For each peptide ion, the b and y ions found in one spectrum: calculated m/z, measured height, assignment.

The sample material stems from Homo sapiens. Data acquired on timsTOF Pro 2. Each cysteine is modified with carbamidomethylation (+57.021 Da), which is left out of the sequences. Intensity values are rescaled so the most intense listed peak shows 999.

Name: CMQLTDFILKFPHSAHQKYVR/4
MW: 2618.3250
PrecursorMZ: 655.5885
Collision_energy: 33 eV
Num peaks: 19
415.735 480 y6^2
420.137 250 b3
494.770 460 y8^2
563.299 110 y9^2
565.346 230 y4
611.826 629 y10^2
685.360 999 y11^2
693.404 519 y5
749.407 260 y12^2
805.949 120 y13^2
830.463 490 y6
895.442 110 b15^2
901.500 210 y7
936.026 340 y15^2
988.532 100 y8
993.539 599 y16^2
1044.063 340 y17^2
1100.605 549 y18^2
1222.644 230 y10

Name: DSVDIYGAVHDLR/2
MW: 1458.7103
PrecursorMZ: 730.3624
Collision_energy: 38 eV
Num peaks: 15
203.066 57 b2
288.203 449 y2
302.135 273 b3
403.230 92 y3
417.162 999 b4
530.246 97 b5
540.289 277 y4
639.357 176 y5
710.394 194 y6
767.416 524 y7
930.479 229 y8
1043.563 158 y9
1158.590 106 y10
1172.522 123 b11
1257.659 92 y11

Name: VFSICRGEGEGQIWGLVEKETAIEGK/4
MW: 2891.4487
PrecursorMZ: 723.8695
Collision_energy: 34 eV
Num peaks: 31
204.134 999 y2
333.177 866 y3
334.176 599 b3
438.245 266 y8^2
446.261 355 y4
502.767 244 y9^2
503.742 411 b9^2
517.298 455 y5
552.301 710 y10^2
568.264 133 b10^2
607.291 322 b5
608.843 122 y11^2
618.346 278 y6
637.354 744 y12^2
660.804 289 b12^2
730.393 422 y13^2
747.388 122 y7
875.483 222 y8
879.475 533 y16^2
1004.526 389 y9
1006.477 111 b9
1009.494 233 b18^2
1073.541 111 b19^2
1103.594 366 y10
1135.520 311 b10
1188.586 155 b21^2
1192.542 244 b11
1216.678 389 y11
1273.700 122 y12
1320.600 133 b12
1459.779 122 y13

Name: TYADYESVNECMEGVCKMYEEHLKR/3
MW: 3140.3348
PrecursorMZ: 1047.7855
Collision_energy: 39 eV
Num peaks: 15
336.155 204 b3
697.339 574 y10^2
743.288 426 b6
775.384 426 y12^2
830.320 721 b7
985.441 185 y15^2
1049.963 185 y16^2
1106.984 740 y17^2
1200.034 204 y19^2
1233.641 407 y9
1264.555 999 y20^2
1346.087 647 y21^2
1403.601 537 y22^2
1439.119 204 y23^2
1484.119 426 b24^2

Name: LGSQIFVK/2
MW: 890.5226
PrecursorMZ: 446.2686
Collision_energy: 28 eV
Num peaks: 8
386.203 419 b4
393.250 999 y3
499.287 886 b5
506.334 644 y4
634.392 612 y5
646.356 435 b6
721.424 435 y6
778.446 999 y7